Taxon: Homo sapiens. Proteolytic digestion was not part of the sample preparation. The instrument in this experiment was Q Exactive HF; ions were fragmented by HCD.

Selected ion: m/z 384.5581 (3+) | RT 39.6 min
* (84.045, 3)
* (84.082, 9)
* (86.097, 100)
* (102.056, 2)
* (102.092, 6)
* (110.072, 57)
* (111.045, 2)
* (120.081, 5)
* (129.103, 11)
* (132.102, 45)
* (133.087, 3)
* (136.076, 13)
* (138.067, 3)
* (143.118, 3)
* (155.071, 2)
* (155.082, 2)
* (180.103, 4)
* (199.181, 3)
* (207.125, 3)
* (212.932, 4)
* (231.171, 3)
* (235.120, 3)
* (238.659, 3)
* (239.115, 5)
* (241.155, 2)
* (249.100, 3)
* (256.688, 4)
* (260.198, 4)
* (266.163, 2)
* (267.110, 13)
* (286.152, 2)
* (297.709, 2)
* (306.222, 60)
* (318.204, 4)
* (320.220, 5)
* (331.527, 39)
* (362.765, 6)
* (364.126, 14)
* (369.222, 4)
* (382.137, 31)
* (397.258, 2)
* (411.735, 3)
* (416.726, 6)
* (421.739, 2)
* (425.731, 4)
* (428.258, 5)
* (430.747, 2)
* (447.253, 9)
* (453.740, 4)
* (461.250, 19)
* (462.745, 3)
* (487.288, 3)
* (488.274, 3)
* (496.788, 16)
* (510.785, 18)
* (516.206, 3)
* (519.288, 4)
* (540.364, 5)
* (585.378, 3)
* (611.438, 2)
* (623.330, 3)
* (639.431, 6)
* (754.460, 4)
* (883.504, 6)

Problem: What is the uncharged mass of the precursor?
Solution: 1150.652 Da, obtained as 3 × (m/z − 1.00728).

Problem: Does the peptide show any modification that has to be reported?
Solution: No modification to report.

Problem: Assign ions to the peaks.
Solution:
y1 132.102
y2 231.171
b2 267.110
b3 382.137
b7 2+ 425.731
b8 2+ 461.250
b9 2+ 510.785
b2-H2O 249.100
b3-H2O 364.126
b7-H2O 2+ 416.726
a2 239.115
imm(E-H2O) 84.045
imm(K-NH3) 84.082
imm(L/I) 86.097
imm(E) 102.056
imm(H) 110.072

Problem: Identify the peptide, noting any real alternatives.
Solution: HEDLRKAAVL [0.99]

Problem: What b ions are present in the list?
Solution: b2, b3, b7, b8 and b9.

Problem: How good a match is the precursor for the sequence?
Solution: The m/z calculates to 384.5559, so the error is +5.7 ppm.